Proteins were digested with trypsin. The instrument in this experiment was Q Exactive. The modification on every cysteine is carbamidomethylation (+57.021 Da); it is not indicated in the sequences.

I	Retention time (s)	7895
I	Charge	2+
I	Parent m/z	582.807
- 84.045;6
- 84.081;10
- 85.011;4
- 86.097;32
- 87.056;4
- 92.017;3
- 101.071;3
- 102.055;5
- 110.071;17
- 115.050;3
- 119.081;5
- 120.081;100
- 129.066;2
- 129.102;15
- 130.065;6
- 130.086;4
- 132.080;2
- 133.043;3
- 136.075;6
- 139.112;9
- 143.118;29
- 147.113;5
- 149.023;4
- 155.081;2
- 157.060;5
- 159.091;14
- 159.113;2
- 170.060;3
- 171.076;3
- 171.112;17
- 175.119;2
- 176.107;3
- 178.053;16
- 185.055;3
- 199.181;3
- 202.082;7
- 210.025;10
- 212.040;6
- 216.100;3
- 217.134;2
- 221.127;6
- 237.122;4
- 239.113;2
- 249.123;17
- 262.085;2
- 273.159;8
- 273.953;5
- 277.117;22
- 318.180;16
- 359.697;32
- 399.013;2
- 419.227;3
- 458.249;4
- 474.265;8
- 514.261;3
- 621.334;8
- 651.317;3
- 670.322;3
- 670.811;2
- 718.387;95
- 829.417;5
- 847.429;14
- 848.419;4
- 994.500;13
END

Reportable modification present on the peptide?
Modifications to report: none.

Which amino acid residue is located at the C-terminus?
E (glutamate).

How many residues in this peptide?
It has 10 residues.

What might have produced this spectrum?
GIFEPFGRIE (very strong, 99%)

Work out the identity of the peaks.
imm(E-H2O) = 84.05, imm(L/I) = 86.10, imm(E) = 102.06, imm(F) = 120.08, a2 = 143.12, b2 = 171.11, internal-FE-CO = 249.12, internal-FE = 277.12, b3 = 318.18, y6++ = 359.70, internal-PFGR = 458.25, y4 = 474.27, y5 = 621.33, y6 = 718.39, y7-H2O = 829.42, y7 = 847.43, y8 = 994.50